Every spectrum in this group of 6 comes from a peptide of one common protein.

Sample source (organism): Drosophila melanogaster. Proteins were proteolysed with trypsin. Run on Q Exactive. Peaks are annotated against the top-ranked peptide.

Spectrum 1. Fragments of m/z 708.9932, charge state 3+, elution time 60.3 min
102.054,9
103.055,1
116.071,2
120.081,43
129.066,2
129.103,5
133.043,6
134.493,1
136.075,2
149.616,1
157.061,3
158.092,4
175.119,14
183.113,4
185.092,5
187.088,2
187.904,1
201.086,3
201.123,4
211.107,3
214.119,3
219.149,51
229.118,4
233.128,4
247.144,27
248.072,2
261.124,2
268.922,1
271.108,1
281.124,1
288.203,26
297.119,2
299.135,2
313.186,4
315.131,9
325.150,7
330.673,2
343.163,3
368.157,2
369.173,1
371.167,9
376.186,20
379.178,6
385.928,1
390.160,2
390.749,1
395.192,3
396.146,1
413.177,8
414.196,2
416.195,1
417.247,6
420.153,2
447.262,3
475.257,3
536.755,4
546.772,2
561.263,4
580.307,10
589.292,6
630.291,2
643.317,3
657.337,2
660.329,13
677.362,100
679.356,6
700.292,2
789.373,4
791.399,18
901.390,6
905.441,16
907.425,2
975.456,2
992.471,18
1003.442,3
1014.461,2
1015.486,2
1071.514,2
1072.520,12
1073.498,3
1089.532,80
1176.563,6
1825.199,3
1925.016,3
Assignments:
- immonium E, 102.05
- immonium F, 120.08
- immonium C(cam), 133.04
- immonium Y, 136.08
- y1-17, 158.09
- y1, 175.12
- int. SP, 185.09
- int. AE, 201.09
- int. VE-28, 201.12
- int. VE-18, 211.11
- int. VN, 214.12
- a2, 219.15
- int. VE, 229.12
- int. PY-28, 233.13
- b2, 247.14
- int. PY, 261.12
- int. PSN-18, 281.12
- y2, 288.20
- int. NAE-18, 297.12
- int. PSN, 299.14
- int. NAE, 315.13
- int. EVN-18, 325.15
- y5-17^2, 330.67
- int. EVN, 343.16
- b3, 376.19
- int. PSNN, 413.18
- int. EVNA, 414.20
- y3, 417.25
- a4, 447.26
- b4, 475.26
- y9-17^2, 536.76
- y4, 580.31
- b5, 589.29
- b6-17, 643.32
- b6, 660.33
- y5, 677.36
- b7, 789.37
- y6, 791.40
- y7, 905.44
- y8-17, 975.46
- y8, 992.47
- y9-18, 1071.51
- y9-17, 1072.52
- y9, 1089.53
- y10, 1176.56
Proposed peptides: {"FVEVNAEC(cam)SPSNNPYEIR": 0.99}

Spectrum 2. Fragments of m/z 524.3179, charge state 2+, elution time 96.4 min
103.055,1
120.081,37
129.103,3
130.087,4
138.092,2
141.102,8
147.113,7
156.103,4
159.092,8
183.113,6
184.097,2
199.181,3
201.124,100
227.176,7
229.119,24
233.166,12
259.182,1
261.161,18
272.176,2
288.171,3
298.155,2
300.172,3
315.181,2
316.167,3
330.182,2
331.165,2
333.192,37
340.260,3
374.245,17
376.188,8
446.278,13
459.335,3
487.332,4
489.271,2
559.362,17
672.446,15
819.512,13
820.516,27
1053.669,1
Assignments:
- immonium F, 120.08
- y1-18, 129.10
- y1-17, 130.09
- y1, 147.11
- immonium W, 159.09
- int. LL-28, 199.18
- a2, 201.12
- int. LL, 227.18
- b2, 229.12
- int. LF-28, 233.17
- int. LF, 261.16
- int. IW-28, 272.18
- int. IW, 300.17
- y2-18, 315.18
- y2-17, 316.17
- y2, 333.19
- int. LLI, 340.26
- int. LFL, 374.25
- b3, 376.19
- y3, 446.28
- int. LFLL, 487.33
- b4, 489.27
- y4, 559.36
- y5, 672.45
- y6, 819.51
Proposed peptides: {"DLFLLIWK": 0.99}

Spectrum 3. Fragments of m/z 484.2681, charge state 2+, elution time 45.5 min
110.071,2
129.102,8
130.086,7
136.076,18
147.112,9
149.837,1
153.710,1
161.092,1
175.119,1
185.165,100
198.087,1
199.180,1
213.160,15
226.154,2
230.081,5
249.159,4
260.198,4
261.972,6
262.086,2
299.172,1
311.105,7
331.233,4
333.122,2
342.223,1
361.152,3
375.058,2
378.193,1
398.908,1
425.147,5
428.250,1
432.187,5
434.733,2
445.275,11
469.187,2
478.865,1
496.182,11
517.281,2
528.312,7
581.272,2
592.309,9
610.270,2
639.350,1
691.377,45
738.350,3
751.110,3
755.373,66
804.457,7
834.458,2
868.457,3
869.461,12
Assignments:
- y1-18, 129.10
- y1-17, 130.09
- immonium Y, 136.08
- y1, 147.11
- a2, 185.17
- b2, 213.16
- y2, 260.20
- int. M(ox)N, 262.09
- int. NAL, 299.17
- int. YM(ox), 311.11
- y3, 331.23
- int. M(ox)NA, 333.12
- y6^2, 378.19
- int. YM(ox)N, 425.15
- y4-17, 428.25
- y7^2, 434.73
- y4, 445.28
- int. YM(ox)NA, 496.18
- y5-64, 528.31
- y5, 592.31
- y6-64, 691.38
- y6-17, 738.35
- y6, 755.37
- y7-64, 804.46
- y7, 868.46
Proposed peptides: {"VIYM(ox)NALK": 0.99}

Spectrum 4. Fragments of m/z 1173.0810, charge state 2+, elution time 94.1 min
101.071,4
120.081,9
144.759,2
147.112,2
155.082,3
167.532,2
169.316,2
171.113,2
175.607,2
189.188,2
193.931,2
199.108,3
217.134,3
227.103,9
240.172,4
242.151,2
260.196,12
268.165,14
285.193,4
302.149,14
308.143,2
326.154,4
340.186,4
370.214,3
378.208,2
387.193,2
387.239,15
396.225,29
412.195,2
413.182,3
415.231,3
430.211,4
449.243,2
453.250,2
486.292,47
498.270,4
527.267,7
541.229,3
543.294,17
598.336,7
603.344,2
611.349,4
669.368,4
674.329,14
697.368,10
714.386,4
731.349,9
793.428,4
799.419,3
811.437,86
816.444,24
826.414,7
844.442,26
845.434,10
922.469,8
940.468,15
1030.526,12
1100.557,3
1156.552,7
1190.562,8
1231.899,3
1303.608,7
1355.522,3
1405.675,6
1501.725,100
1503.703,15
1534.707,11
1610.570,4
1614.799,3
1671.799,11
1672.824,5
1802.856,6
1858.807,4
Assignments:
- immonium Q, 101.07
- immonium F, 120.08
- y1, 147.11
- int. PG, 155.08
- int. GL, 171.11
- int. PT, 199.11
- a2, 217.13
- int. EP, 227.10
- int. LQ, 242.15
- y2, 260.20
- int. PGL, 268.17
- b3, 302.15
- int. PPM, 326.15
- int. PEL, 340.19
- a4, 387.24
- int. PGLQ, 396.23
- b4, 415.23
- int. GLQM, 430.21
- y4, 486.29
- b5, 543.29
- b6, 674.33
- y6-17, 697.37
- y6, 714.39
- b7, 731.35
- y7-18, 793.43
- y7, 811.44
- a8, 816.44
- b8-18, 826.41
- b8, 844.44
- y8-18, 922.47
- y8, 940.47
- y10, 1156.55
- y11, 1303.61
- b13, 1405.68
- y13, 1501.73
- b14, 1534.71
- y14, 1614.80
- y15, 1671.80
- y16, 1802.86
Proposed peptides: {"FPGLQMGLPTFTDEPPMPELK": 0.99}

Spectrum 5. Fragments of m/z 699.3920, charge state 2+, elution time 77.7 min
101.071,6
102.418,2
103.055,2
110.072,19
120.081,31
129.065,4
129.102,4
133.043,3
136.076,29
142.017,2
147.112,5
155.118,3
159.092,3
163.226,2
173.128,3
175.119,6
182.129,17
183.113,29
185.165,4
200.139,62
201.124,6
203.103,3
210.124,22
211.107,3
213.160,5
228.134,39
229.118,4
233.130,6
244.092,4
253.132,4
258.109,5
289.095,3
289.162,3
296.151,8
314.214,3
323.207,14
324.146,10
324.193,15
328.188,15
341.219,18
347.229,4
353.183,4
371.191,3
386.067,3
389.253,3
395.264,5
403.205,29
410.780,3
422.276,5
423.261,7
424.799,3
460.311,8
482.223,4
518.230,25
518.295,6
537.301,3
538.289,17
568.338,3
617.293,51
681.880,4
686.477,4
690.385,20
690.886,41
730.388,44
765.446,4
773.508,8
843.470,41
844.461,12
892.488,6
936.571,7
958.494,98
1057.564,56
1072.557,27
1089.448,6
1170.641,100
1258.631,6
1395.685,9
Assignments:
- a1, 101.07
- y1, 175.12
- int. VL-28, 185.17
- a2, 200.14
- int. DL-28, 201.12
- b2-18, 210.12
- b2-17, 211.11
- int. VL, 213.16
- b2, 228.13
- int. DL, 229.12
- y2, 289.16
- b3-18, 323.21
- b3-17, 324.19
- int. LVD, 328.19
- b3, 341.22
- y3, 403.21
- b4-18, 422.28
- b4-17, 423.26
- y4, 518.23
- b5-18, 537.30
- b5-17, 538.29
- p-18^2, 690.39
- y6, 730.39
- y7, 843.47
- y8, 958.49
- y9, 1057.56
- y10, 1170.64
Proposed peptides: {"QVLVDLLVDNNR": 0.99}

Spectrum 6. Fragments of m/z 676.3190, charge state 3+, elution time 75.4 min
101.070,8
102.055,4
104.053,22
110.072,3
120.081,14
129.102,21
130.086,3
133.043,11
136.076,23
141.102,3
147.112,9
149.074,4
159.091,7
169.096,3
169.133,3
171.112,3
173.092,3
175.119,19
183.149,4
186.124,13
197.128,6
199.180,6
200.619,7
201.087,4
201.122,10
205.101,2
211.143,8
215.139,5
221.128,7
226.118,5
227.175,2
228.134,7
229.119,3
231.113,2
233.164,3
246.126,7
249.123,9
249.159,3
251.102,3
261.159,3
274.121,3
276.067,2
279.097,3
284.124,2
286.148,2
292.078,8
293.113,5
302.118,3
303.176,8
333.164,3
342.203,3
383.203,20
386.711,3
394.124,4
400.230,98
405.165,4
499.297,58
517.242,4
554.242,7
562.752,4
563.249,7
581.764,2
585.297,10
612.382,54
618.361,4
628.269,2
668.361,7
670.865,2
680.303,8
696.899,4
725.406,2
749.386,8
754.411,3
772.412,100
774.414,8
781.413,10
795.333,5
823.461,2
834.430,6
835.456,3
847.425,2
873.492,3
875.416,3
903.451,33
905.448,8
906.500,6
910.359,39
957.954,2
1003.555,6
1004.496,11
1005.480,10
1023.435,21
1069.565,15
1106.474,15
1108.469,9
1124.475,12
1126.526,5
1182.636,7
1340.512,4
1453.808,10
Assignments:
- immonium Q, 101.07
- immonium M, 104.05
- immonium C(cam), 133.04
- immonium Y, 136.08
- int. VP-28, 169.13
- y1, 175.12
- int. VP, 197.13
- y3^2, 200.62
- int. DL-28, 201.12
- int. LT, 215.14
- int. PQ, 226.12
- int. DL, 229.12
- int. C(cam)I-28, 246.13
- int. YD-28, 251.10
- int. C(cam)I, 274.12
- int. C(cam)D, 276.07
- int. YD, 279.10
- y2-17, 286.15
- int. MC(cam), 292.08
- y2, 303.18
- y3-17, 383.20
- y6^2, 386.71
- int. YDD, 394.12
- y3, 400.23
- int. MC(cam)I, 405.17
- y4, 499.30
- b4, 517.24
- b9^2, 562.75
- y5, 612.38
- b10^2, 628.27
- b5, 680.30
- y6, 772.41
- b6, 795.33
- y7, 903.45
- b7, 910.36
- y8, 1004.50
- b8, 1023.44
- b9-18, 1106.47
Proposed peptides: {"KC(cam)DLYDDLTMC(cam)IVPQR": 0.99}

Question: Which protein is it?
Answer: MIP05510p (CG12973, Q9VP43).